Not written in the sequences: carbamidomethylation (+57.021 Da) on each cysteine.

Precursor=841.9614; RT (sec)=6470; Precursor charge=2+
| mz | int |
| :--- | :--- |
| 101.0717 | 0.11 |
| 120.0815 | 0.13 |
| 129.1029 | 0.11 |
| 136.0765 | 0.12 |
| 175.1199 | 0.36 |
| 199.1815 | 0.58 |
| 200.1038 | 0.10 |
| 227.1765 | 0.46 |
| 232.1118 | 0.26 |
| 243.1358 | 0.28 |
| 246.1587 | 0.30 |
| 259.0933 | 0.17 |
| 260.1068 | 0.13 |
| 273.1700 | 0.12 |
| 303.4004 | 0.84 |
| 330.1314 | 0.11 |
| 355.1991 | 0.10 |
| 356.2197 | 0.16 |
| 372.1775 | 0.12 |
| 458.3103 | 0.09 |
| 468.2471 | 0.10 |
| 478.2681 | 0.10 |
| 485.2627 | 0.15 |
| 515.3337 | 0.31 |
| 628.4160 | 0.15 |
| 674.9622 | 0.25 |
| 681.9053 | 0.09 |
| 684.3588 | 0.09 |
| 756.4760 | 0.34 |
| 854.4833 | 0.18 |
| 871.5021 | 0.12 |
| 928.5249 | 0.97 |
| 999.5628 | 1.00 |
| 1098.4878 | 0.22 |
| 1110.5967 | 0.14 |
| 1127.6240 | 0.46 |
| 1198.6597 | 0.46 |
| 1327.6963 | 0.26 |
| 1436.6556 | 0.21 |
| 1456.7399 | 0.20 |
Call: ILEEAQAGDQLGALVR
Match confidence: 0.99
Mods: none | Elemental formula: C72H123N21O25 | Calculated monoisotopic mass: 1681.8999 Da | Precursor error: +5.0 ppm | Intensity explained: 71% | Bond coverage: 12 of 15 | Observed mass: 1681.908 Da
Ions assigned: [(999.5628, "y10"), (928.5249, "y9"), (199.1815, "a2"), (227.1765, "b2"), (1127.6240, "y11"), (1198.6597, "y12"), (175.1199, "y1"), (756.4760, "y7"), (515.3337, "y5"), (243.1358, "int(LE)"), (1327.6963, "y13"), (1456.7399, "y14"), (854.4833, "y8-NH3"), (259.0933, "int(EE)"), (356.2197, "b3"), (485.2627, "b4"), (628.4160, "y6"), (1110.5967, "y11-NH3"), (372.1775, "int(LEE)"), (871.5021, "y8"), (101.0717, "immonium Q"), (330.1314, "int(EEA)"), (200.1038, "int(AQ)"), (684.3588, "b6"), (458.3103, "y4")]

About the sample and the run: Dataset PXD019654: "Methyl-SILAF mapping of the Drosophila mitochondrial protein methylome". Material from Drosophila melanogaster was analysed. Proteins were cut into peptides with trypsin. Peptide fragmentation: HCD.